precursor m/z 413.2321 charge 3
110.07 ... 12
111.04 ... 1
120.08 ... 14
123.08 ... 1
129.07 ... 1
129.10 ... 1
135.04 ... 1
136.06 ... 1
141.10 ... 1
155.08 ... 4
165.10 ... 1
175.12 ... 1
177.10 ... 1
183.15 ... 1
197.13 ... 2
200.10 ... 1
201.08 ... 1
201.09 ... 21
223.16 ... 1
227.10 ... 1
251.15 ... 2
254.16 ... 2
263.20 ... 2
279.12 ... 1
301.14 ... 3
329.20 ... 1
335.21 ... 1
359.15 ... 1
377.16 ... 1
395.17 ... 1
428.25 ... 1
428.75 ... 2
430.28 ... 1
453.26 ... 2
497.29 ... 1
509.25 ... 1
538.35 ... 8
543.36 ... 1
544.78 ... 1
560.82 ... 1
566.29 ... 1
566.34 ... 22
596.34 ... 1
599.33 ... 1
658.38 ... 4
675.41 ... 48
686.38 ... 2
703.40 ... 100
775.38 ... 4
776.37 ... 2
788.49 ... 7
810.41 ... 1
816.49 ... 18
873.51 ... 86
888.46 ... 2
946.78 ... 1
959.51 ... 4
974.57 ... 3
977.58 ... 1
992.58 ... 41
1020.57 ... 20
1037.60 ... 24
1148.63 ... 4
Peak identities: 254.16 is b(2)+, 453.26 is b(4)+, 566.34 is b(5)+, 703.40 is b(6)+, 816.49 is b(7)+, 873.51 is b(8)+, 1020.57 is b(9)+, 1148.63 is b(10)+, 200.10 is y(2)-H2O+, 201.09 is y(2)-NH3+, 686.38 is b(6)-NH3+, 428.25 is b(8)-H2O++, 428.75 is b(8)-NH3++, 538.35 is a(5)+, 675.41 is a(6)+, 788.49 is a(7)+, 992.58 is a(9)+, 223.16 is internal-LH-CO, 251.15 is internal-LH, 110.07 is imm(H), 120.08 is imm(F)
ID: RPAQLHIGFQA
Confidence in the match: 99%
Runners-up: none in contention
Calculated monoisotopic mass: 1236.6727 Da | Precursor error: +1.4 ppm | Bonds covered: 8 of 10 | From protein: Ubiquitin-like modifier-activating enzyme 1 (UBA1, P22314) | Protein positions: 325-335 | Observed mass: 1236.674 Da

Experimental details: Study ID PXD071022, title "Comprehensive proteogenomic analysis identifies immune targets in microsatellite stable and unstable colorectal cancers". This one is from Homo sapiens. Sample details: material: primary tumor tissue (colon); clinical group: colorectal adenocarcinoma; extract: HLA class I peptides (W6/32 immunoprecipitation). The workflow contained no protease digestion step. MS instrument: Orbitrap Ascend.